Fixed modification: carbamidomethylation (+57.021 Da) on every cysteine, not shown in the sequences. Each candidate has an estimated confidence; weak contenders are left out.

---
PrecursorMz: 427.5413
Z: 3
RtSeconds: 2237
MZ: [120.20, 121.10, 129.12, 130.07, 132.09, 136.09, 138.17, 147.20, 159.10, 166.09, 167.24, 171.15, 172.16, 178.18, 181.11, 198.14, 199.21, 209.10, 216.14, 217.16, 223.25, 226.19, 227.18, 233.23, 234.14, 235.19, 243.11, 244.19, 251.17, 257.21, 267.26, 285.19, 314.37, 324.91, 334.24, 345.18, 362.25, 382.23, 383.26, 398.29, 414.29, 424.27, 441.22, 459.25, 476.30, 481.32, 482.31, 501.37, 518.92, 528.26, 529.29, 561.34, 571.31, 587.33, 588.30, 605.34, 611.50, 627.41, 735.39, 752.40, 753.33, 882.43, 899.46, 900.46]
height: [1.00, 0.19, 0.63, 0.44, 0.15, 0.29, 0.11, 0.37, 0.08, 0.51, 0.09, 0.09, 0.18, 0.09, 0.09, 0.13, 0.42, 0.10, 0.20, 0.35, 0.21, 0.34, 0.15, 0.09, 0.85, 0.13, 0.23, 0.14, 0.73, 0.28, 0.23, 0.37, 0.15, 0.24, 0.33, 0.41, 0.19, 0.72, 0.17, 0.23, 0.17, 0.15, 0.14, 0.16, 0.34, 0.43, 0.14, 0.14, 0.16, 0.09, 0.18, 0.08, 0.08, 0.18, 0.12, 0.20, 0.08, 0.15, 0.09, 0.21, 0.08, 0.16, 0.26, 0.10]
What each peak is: immonium F = 120.20 | y2 = 234.14 | b3 = 382.23 | y1-H2O = 129.12 | y3-NH3 = 345.18 | y1 = 147.20 | a2 = 217.16 | y4 = 476.30 | y7 = 899.46 | y6 = 752.40 | y2-H2O = 216.14 | y5 = 605.34 | y3 = 362.25 | b4 = 529.29 | b3 isotope = 383.26 | y8²⁺ = 518.92 | y7-NH3 = 882.43 | y4-NH3 = 459.25 | y7 isotope = 900.46 | y6-NH3 = 735.39 | y6 isotope = 753.33
Peptide call: MIHFFENQSK, near certain
PTMs: none | Molecular formula: C58H85N15O16S | Calculated mass: 1279.6019 Da | Precursor error: +0.1 ppm | Cleavages seen: 8 of 9 | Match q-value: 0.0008 | Measured neutral mass: 1279.602 Da

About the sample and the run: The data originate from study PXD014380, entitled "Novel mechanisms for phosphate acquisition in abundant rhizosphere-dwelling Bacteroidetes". Origin (species): Flavobacterium sp. 316. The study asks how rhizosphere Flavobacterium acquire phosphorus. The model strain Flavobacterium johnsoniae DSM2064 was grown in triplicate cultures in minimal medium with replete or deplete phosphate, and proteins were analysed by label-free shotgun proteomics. The proteins were cleaved with trypsin. These spectra were measured on Orbitrap Fusion ETD. Fragment tolerance: 0.5 m/z.